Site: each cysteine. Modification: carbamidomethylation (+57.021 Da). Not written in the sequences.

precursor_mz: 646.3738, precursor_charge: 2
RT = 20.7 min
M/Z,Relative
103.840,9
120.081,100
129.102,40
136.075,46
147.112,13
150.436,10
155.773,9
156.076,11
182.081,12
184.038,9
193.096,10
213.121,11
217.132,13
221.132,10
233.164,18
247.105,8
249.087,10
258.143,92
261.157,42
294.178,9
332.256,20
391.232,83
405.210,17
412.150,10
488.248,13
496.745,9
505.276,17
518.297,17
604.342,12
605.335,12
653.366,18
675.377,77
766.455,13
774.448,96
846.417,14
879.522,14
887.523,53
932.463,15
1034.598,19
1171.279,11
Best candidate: SGLFLVAVNPFK, secure
Modified residues: none | Elemental formula: C63H98N14O15 | Precursor error: -0.4 ppm | Bond coverage: 9 of 11 | Protein match: Myosin-2 heavy chain (mhcA, P08799) | Protein positions: 119-130 | Organism: Dictyostelium discoideum | Termini: one end was not made by the enzyme
Ion assignments: 147.112 y(1), 294.178 y(2), 391.232 y(3), 505.276 y(4), 604.342 y(5), 675.377 y(6), 774.448 y(7), 887.523 y(8), 1034.598 y(9), 258.143 b(3), 405.210 b(4), 518.297 b(5), 129.102 y(1)-H2O, 488.248 y(4)-NH3, 233.164 LF-CO internal, 261.157 LF internal, 120.081 Imm-F

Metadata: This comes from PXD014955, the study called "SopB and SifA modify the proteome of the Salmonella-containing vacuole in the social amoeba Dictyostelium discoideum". The study's record names Dictyostelium discoideum and Salmonella enterica subsp. enterica serovar Typhimurium str. 14028S. Recorded for this sample: fraction: gel slice 2. Enzyme: trypsin. MS instrument: Q Exactive | fragmentation: HCD.